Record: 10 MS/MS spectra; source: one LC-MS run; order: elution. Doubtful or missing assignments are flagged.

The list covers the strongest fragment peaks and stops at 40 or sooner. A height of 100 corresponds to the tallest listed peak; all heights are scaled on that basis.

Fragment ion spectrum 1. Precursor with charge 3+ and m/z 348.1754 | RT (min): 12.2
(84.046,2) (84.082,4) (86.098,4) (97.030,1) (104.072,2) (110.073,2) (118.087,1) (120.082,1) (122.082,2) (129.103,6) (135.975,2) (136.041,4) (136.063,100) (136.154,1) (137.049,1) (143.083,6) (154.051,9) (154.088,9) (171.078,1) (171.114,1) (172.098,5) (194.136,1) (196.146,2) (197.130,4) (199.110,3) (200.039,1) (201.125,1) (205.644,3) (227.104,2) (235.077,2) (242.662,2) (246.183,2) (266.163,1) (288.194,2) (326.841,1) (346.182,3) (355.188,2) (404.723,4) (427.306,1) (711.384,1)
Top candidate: SM[+15.9949]PEQAHKV
Confidence in the match: 90%
Annotated peaks:
immonium E-H2O	84.05
immonium K-NH3	84.08
immonium H	110.07
y1	118.09
b2-CH4SO	171.08
b2	235.08
y2	246.18
prec-CH4SO+++	326.84
y7++	404.72
y6	711.38

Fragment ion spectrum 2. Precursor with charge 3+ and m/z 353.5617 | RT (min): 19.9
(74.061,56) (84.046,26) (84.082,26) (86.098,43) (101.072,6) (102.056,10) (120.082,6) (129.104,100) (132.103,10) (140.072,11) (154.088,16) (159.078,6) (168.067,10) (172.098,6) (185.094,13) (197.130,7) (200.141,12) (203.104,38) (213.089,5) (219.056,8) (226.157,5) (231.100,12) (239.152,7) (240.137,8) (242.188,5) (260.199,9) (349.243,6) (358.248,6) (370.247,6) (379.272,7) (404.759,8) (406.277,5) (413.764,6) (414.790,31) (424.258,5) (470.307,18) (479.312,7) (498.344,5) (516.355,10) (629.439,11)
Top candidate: TEAKIKQKL
Confidence in the match: 99%
Annotated peaks:
a1	74.06
immonium E-H2O	84.05
immonium K-NH3	84.08
immonium L/I	86.10
immonium Q	101.07
immonium E	102.06
y1	132.10
int(AK)	200.14
a2	203.10
b2-H2O	213.09
b2	231.10
y2-H2O	242.19
y2	260.20
y3-H2O	370.25
y6++	379.27
y7-NH3++	406.28
y7++	414.79
y8-H2O++	470.31
y8++	479.31
y4-H2O	498.34
y4	516.36
y5	629.44

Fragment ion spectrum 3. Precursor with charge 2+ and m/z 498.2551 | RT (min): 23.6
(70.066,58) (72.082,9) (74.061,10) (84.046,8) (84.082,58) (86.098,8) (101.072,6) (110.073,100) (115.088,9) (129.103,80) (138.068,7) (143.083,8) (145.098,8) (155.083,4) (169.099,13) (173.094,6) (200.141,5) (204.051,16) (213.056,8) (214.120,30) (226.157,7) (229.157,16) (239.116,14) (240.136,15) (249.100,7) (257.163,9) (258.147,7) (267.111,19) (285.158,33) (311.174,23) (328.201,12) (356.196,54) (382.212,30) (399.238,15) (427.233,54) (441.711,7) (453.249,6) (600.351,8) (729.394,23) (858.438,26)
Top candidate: HEEGRASPL
Confidence in the match: 99%
Annotated peaks:
immonium P	70.07
immonium E-H2O	84.05
immonium L/I	86.10
immonium H	110.07
y2	229.16
a2	239.12
b2-H2O	249.10
b2	267.11
y7-H2O++	356.20
y6	600.35
y7	729.39
y8	858.44

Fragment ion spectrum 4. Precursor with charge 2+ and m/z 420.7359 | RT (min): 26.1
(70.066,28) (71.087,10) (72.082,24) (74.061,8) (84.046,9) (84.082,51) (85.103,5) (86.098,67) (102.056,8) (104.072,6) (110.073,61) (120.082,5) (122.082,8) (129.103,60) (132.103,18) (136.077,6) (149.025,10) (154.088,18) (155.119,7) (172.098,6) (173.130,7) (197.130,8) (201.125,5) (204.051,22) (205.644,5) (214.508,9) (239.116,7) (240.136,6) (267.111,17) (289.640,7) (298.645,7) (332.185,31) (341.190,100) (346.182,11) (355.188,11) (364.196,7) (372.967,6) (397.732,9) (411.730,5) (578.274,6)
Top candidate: HEGKGSIL
Confidence in the match: 80%
Not ruled out: HEKNSLL 5%
Annotated peaks for the first candidate:
immonium E-H2O	84.05
immonium K-NH3	84.08
immonium L/I	86.10
immonium E	102.06
immonium H	110.07
y1	132.10
a2	239.12
b2	267.11
b6-H2O++	289.64
b6++	298.65
b7-H2O++	346.18
b7++	355.19
prec-H2O++	411.73
b6-H2O	578.27

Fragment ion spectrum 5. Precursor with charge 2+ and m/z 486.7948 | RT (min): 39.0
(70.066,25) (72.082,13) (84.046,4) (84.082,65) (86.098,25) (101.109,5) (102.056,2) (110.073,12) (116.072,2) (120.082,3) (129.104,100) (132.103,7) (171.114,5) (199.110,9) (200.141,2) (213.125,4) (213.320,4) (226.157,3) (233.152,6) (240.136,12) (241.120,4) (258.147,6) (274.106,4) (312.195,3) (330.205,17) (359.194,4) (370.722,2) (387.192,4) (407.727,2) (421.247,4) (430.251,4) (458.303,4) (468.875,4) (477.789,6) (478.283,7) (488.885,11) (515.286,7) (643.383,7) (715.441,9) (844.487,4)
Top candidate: KESGLKPTL
Confidence in the match: 99%
Annotated peaks:
immonium P	70.07
immonium E-H2O	84.05
immonium K-NH3	84.08
immonium L/I	86.10
a1	101.11
immonium E	102.06
y1	132.10
y2	233.15
b2-H2O	240.14
b2-NH3	241.12
b2	258.15
int(ESG)	274.11
y3-H2O	312.20
y3	330.21
b7++	370.72
int(ESGL)	387.19
b8++	421.25
y4	458.30
prec-H2O++	477.79
prec-NH3++	478.28
b5	515.29
b6	643.38
y7	715.44
y8	844.49

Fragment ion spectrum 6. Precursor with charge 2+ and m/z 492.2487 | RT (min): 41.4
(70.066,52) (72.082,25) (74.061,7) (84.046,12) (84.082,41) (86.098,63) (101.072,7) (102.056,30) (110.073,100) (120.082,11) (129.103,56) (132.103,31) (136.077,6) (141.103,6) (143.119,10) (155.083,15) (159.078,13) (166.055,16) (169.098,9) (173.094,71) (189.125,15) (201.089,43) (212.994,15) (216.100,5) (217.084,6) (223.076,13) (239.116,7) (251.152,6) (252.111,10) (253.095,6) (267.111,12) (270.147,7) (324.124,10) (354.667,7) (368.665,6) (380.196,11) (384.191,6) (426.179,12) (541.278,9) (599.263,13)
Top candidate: AEEIHNTGL
Confidence in the match: 99%
Annotated peaks:
immonium T	74.06
immonium E-H2O	84.05
immonium L/I	86.10
immonium E	102.06
immonium H	110.07
y1	132.10
int(TG)	159.08
a2	173.09
y2	189.13
b2	201.09
int(NT)	216.10
int(IH)	251.15
int(HN)	252.11
int(EIH)	380.20
y5	541.28

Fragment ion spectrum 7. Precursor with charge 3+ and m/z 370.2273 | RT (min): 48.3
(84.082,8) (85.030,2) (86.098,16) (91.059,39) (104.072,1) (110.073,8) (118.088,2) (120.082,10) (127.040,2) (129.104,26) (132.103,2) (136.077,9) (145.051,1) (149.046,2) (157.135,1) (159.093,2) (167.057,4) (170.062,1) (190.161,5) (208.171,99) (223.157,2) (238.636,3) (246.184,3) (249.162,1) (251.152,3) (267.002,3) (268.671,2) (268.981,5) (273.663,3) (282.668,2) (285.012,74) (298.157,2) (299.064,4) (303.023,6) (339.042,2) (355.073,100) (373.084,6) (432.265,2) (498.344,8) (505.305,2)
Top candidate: HLNKALWKV
Confidence in the match: 85%
Not ruled out: something else 15%
Annotated peaks:
immonium K-NH3	84.08
immonium L/I	86.10
immonium H	110.07
y1	118.09
immonium W	159.09
a2	223.16
b4-NH3++	238.64
y2	246.18
b2	251.15
b5-H2O++	273.66
b5++	282.67
y3	432.27

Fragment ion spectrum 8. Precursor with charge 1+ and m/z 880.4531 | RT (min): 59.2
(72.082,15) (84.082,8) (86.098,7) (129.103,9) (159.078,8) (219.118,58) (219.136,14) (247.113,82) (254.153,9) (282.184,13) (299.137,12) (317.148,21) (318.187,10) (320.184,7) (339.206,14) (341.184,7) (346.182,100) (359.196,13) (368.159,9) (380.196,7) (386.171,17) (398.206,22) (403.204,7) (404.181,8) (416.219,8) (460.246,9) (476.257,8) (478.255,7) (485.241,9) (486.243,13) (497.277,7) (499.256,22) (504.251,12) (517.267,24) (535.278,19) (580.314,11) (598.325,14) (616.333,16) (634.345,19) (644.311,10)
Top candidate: M[+15.9949]VVGTGTSL
Confidence in the match: 99%
Annotated peaks:
immonium V	72.08
immonium L/I	86.10
int(GT)	159.08
a2	219.12
y2	219.14
b2	247.11
b3-CH4SO	282.18
int(GTGT)	317.15
a3	318.19
y3	320.18
b4-CH4SO	339.21
b3	346.18
y4-H2O	359.20
b4	403.20
y5-H2O	460.25
a5	476.26
y5	478.26
b5-H2O	486.24
b6-CH4SO	497.28
b5	504.25
y6-H2O	517.27
y6	535.28
b7-CH4SO	598.33
y7-H2O	616.33
y7	634.35
b7-H2O	644.31

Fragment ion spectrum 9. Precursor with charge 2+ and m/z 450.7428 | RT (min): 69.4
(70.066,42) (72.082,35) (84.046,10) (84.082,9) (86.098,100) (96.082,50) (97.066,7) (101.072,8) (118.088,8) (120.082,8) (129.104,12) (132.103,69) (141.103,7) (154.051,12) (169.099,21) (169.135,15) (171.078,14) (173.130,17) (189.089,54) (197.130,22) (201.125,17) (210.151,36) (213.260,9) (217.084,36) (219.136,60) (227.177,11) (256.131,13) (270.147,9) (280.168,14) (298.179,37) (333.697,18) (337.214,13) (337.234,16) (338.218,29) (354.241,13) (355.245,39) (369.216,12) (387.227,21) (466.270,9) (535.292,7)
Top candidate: SEPVTPASL
Confidence in the match: 99%
Annotated peaks:
immonium P	70.07
immonium V	72.08
immonium E-H2O	84.05
immonium L/I	86.10
y1	132.10
int(PA-CO)	141.10
int(PA)	169.10
int(PV-CO)	169.14
a2	189.09
int(PV)	197.13
y2-H2O	201.13
b2	217.08
y2	219.14
int(PAS)	256.13
int(TPA)	270.15
int(PVT-H2O)	280.17
int(PVT)	298.18
y4-H2O	369.22
y4	387.23
int(PVTPA)	466.27

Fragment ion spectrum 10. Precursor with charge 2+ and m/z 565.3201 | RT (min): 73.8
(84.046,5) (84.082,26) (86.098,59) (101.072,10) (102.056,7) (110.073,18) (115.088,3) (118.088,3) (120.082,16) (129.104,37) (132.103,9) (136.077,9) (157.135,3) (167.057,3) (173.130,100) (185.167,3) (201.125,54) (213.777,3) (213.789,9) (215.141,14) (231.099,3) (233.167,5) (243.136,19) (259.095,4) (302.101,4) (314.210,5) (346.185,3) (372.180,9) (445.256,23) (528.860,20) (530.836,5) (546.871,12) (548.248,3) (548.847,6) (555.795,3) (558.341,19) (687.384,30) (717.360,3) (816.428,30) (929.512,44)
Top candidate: TVLEEIGNRV
Confidence in the match: 99%
Annotated peaks:
immonium E-H2O	84.05
immonium L/I	86.10
immonium E	102.06
y1	118.09
a2	173.13
b2	201.13
int(LE-CO)	215.14
int(EE-CO)	231.10
int(LE)	243.14
int(EE)	259.10
b3	314.21
int(LEE)	372.18
y4	445.26
y5	558.34
y6	687.38
y7	816.43
y8	929.51

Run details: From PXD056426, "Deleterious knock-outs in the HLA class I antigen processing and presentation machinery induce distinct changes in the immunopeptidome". Sample organism: Homo sapiens. Note that the peptides were measured with no protease digestion. Spectra were recorded on Q Exactive HF using HCD fragmentation.